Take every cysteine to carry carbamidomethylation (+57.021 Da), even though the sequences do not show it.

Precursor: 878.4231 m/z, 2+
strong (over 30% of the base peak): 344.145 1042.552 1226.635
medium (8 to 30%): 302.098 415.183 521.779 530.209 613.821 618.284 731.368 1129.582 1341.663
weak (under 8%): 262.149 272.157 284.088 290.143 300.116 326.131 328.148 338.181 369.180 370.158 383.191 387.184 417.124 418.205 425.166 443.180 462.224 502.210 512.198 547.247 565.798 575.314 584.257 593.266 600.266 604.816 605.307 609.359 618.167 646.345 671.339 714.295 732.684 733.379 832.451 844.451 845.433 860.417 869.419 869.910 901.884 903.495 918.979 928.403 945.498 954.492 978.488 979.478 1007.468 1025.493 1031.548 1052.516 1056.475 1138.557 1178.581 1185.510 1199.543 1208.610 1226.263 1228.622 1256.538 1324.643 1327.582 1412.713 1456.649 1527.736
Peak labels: 290.143 [y2 +DR]; 418.205 [y3 +Q]; 547.247 [y4 +E]; 618.284 [y5 +A]; 731.368 [y6 +L]; 844.451 [y7 +L]; 945.498 [y8 +T]; 1042.552 [y9 +P]; 521.779 [y9^2+]; 1129.582 [y10 +S]; 1226.635 [y11 +P]; 613.821 [y11^2+]; 1341.663 [y12 +D]; 671.339 [y12^2+]; 1412.713 [y13 +A]; 1527.736 [y14 +D]; 344.145 [b3 +DLD]; 415.183 [b4 +A]; 530.209 [b5 +D]; 714.295 [b7 +PS]; 1138.557 [b11]; 600.266 [y5-18]; 604.816 [y11-18^2+]; 605.307 [y11-17^2+]; 1324.643 [y12-17]; 326.131 [b3-18]; 512.198 [b5-18]; 1007.468 [b10-18]; 387.184 [a4]; 869.419 [precursor-18^2+]; 869.910 [precursor-17^2+]; 300.116 [internal DPS]; 302.098 [internal DAD]; 383.191 [internal PSPT]; 609.359 [internal PSPTLL]
Rank 1: DLDADPSPTLLAEQDR
Confidence in the match: 0.99
Also possible: n/a
PTMs: none
Elemental formula: C73H118N20O30
Error: -0.4 ppm
Intensity explained: 80%
Bonds covered: 13 of 15
From protein: WD40 repeat domain-containing protein (HNV28_02775, A0A7Y4IDW5)
Location: 433-448
Species: Myxococcus xanthus
Observed mass: 1754.832 Da

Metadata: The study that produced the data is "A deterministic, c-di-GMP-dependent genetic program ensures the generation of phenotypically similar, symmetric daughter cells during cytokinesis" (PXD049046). Organism of origin: Myxococcus xanthus. The peptides result from digestion with trypsin. Mass spectrometer Orbitrap Exploris 480, fragmentation HCD.